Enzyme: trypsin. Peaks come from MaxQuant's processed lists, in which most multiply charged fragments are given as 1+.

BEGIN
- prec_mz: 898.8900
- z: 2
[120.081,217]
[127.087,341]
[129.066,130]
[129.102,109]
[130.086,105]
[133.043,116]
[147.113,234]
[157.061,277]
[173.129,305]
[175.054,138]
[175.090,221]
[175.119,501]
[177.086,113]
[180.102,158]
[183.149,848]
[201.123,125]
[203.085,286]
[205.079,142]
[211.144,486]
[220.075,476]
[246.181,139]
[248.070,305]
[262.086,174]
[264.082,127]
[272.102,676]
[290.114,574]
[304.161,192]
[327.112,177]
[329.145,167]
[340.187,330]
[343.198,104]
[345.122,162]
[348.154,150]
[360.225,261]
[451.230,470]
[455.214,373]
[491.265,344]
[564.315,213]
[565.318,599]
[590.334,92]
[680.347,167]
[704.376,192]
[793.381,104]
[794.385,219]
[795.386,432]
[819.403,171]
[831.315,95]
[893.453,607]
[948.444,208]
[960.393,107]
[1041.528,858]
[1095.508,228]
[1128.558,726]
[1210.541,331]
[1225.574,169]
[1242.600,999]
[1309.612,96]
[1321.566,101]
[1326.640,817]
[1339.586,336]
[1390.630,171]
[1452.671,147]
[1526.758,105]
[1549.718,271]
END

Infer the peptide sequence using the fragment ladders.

Precursor neutral mass is 1795.765 Da (m/z 898.8900, charge state 2+).

y ions in order from the C-terminus, measured from water plus a proton (19.018):
y1 147.113: +128.095 = K
y2 246.181: +99.068 = V
y3 360.225: +114.044 = N
y4 491.265: +131.040 = M
y5 590.334: +99.069 = V
y6 704.376: +114.042 = N
y7 819.403: +115.027 = D
y8 948.444: +129.041 = E
y9 1095.508: +147.064 = F
y10 1210.541: +115.033 = D
y11 1339.586: +129.045 = E
y12 1452.671: +113.085 = L/I
y13 1549.718: +97.047 = P
What is left from the last y ion to MH+: 247.05 = possibly C(+57.02) + S (order not shown)

b series (read from the N-terminus; start 1.007, a proton):
b2 248.070: +247.063 = possibly C(+57.02) + S (order not shown)
b3 345.122: +97.052 = P

Reading, N- to C-terminus: {247.063}PLEDFEDNVMNVK (unresolved stretches are given as masses). I and L are not distinguished.

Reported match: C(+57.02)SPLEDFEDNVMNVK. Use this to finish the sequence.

Gap 247.063 -> C(+57.02)S (247.063)
Peptide mass: 1795.776 Da (calculated).

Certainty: 90%
Peak identities: {"120.08": "Imm-F", "129.10": "y1-18", "130.09": "y1-17", "133.04": "a1", "147.11": "y1", "220.08": "a2", "246.18": "y2", "248.07": "b2", "327.11": "b3-18", "329.15": "internal-DNV", "340.19": "internal-PLE", "343.20": "y3-17", "345.12": "b3", "360.23": "y3", "455.21": "internal-PLED", "491.27": "y4", "590.33": "y5", "704.38": "y6", "819.40": "y7", "948.44": "y8", "1095.51": "y9", "1210.54": "y10", "1321.57": "y11-18", "1339.59": "y11", "1452.67": "y12", "1549.72": "y13"}